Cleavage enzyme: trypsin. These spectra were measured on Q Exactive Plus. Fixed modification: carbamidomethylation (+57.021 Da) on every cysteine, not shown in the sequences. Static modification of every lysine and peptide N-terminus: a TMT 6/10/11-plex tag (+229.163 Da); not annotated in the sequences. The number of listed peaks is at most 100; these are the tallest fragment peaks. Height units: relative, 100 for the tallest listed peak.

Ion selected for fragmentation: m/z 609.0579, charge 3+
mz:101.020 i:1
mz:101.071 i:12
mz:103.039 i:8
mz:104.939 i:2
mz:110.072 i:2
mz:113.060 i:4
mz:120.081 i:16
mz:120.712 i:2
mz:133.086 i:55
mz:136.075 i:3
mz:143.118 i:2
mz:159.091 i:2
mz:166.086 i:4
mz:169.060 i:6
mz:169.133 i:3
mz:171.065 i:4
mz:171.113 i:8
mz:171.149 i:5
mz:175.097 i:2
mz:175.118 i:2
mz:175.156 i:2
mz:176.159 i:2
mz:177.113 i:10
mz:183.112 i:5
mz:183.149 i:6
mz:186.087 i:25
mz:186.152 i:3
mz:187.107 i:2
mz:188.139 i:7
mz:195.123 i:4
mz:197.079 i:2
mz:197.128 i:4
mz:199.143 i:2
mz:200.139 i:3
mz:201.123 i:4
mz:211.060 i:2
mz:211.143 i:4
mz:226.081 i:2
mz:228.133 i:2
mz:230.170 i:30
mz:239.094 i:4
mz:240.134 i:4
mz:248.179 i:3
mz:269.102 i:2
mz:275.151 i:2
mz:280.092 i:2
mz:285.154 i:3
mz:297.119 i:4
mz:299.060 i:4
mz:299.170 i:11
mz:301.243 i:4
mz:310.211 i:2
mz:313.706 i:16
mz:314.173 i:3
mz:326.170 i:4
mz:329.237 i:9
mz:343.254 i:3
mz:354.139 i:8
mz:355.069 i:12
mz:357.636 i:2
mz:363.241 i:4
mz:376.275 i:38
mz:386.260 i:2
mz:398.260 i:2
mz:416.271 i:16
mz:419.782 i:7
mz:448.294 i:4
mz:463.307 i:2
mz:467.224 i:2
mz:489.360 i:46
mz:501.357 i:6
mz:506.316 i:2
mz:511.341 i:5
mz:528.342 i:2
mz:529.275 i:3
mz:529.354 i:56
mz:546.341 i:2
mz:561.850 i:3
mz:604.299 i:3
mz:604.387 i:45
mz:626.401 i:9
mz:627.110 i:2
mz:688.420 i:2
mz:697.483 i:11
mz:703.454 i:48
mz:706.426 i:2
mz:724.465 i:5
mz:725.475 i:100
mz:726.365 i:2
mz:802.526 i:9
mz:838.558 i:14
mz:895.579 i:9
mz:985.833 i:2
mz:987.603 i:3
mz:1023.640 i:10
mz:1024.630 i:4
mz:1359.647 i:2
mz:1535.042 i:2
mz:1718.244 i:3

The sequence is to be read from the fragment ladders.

For precursor m/z 609.0579 and charge 3+: neutral mass 1824.152 Da.

y series, read from the C-terminus, beginning at water plus a proton (19.018):
y1 376.275: +357.257 = K(+229.16)
y2 489.360: +113.085 = L/I
y3 604.387: +115.027 = D
y4 703.454: +99.067 = V
y5 802.526: +99.072 = V
y7 987.603: +185.077 = tentatively A + N, or G + Q, order unknown
Gap between the last y ion and the whole peptide (MH+): 837.56 = an unassigned stretch

Beginning at a proton (1.007), read the b ions from the N-terminus:
b1 329.237: +328.230 = V with the terminal +229.16
b2 416.271: +87.034 = S
b3 529.354: +113.083 = L/I
b4 626.401: +97.047 = P
b5 725.475: +99.074 = V
b6 838.558: +113.083 = L/I
b7 895.579: +57.021 = G
b8 1023.640: +128.061 = Q

Result: VSLPVIGQVVDLK, 1824.149 Da (calculated). The masses do not tell L from I, so that choice is not read from the ladders.

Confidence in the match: 0.99
Peak identities: 101.071 -> Q immonium; 143.118 -> int(IG-CO); 169.133 -> int(PV-CO); 171.113 -> int(IG); 171.149 -> int(VV-CO); 183.112 -> int(SL-H2O); 183.149 -> int(LP-CO); 186.087 -> int(GQ); 197.128 -> int(PV); 199.143 -> int(VV); 200.139 -> int(QV-CO); 201.123 -> int(SL); 211.143 -> int(LP); 228.133 -> int(QV); 230.170 -> cleaved tag; 285.154 -> int(GQV); 299.170 -> int(IGQ); 301.243 -> a(1); 310.211 -> int(LPV); 314.173 -> int(VVD); 329.237 -> b(1); 376.275 -> y(1); 398.260 -> b(2)-H2O; 416.271 -> b(2); 489.360 -> y(2); 501.357 -> a(3); 511.341 -> b(3)-H2O; 529.354 -> b(3); 604.387 -> y(3); 626.401 -> b(4); 697.483 -> a(5); 703.454 -> y(4); 725.475 -> b(5); 802.526 -> y(5); 838.558 -> b(6); 895.579 -> b(7); 987.603 -> y(7); 1023.640 -> b(8)